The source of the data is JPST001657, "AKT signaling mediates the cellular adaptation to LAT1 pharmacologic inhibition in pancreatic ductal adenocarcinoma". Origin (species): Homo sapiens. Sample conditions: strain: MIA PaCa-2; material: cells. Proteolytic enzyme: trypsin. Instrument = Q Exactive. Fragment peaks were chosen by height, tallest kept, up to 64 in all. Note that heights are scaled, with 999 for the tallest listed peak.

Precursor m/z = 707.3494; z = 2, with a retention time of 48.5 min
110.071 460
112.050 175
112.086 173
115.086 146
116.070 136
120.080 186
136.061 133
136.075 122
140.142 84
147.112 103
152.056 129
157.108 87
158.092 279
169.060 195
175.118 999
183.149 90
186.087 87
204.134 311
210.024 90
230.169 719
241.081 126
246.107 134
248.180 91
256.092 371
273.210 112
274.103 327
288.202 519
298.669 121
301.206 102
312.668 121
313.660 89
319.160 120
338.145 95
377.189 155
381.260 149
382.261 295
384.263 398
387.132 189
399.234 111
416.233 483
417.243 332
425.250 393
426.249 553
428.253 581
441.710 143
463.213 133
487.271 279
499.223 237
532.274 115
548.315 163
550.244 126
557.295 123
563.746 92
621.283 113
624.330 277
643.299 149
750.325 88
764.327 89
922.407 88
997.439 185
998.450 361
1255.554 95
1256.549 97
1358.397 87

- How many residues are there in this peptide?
  10 residues long.

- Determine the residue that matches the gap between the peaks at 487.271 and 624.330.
  Taking the difference yields 137.059, in agreement with histidine (H), residue mass 137.059.

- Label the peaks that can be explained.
  y1 +R = 175.118, y2 +L = 288.202, y3 +E = 417.243, y4 +D = 532.274, y8 = 998.450, b1 +(+229.16)-A = 301.206, b2 +D = 416.233, b3 +A = 487.271, b4 +H = 624.330, b5++ +E = 377.189, b6++ +E = 441.710, b7 +D = 997.439, b7++ = 499.223, b8++ +E = 563.746, y1-H2O = 157.108, y1-NH3 = 158.092, y3-H2O = 399.234, y5-H2O = 643.299, a1 = 273.210, AHE internal = 338.145, imm(H) = 110.071, imm(R-NH3) = 112.086, cleaved tag = 230.169

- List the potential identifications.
  1. (+229.16)-ADAHEEDELR (confidence 90%)